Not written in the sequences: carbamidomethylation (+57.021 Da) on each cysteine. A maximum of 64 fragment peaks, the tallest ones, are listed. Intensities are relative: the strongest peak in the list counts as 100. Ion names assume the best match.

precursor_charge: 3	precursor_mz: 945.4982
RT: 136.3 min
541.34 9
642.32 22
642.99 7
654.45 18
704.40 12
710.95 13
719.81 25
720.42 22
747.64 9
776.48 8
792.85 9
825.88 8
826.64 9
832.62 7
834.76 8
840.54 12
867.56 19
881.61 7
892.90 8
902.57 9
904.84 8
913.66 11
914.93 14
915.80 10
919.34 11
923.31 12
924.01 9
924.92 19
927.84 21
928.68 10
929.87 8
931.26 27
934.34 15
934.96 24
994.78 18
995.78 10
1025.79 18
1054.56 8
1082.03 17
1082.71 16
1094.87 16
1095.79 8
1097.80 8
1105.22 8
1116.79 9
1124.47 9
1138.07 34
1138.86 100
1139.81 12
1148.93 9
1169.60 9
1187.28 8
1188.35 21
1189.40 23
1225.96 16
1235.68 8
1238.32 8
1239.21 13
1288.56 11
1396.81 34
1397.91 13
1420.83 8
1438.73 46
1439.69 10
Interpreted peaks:
704.40  y6
867.56  y7
1097.80  y9
1438.73  y12
719.81  y12++
776.48  y13++
840.54  y14++
904.84  y15++
1025.79  y17++
1082.03  y18++
1138.86  y19++
1189.40  y20++
1396.81  b12
747.64  b13++
1187.28  b20++
1420.83  y12-H2O
541.34  b5-H2O
654.45  b6-H2O
881.61  b8-H2O
1397.91  b12 13C
1439.69  y12 13C
Top hit: [Carbamyl]-ETAITILNQQKLPDETEYLELTTK 0.70
Precursor neutral mass: 2833.473 Da

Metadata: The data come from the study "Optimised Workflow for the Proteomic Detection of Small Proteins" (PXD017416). Species sampled: Bacillus subtilis subsp. subtilis str. 168. Sample conditions: strain: 168 trp+; material: cells; extract: Lys-C digest; method: LTQ Orbitrap Elite, CID. Fragmentation = CID. Expect fragment mass errors of up to 0.5 m/z.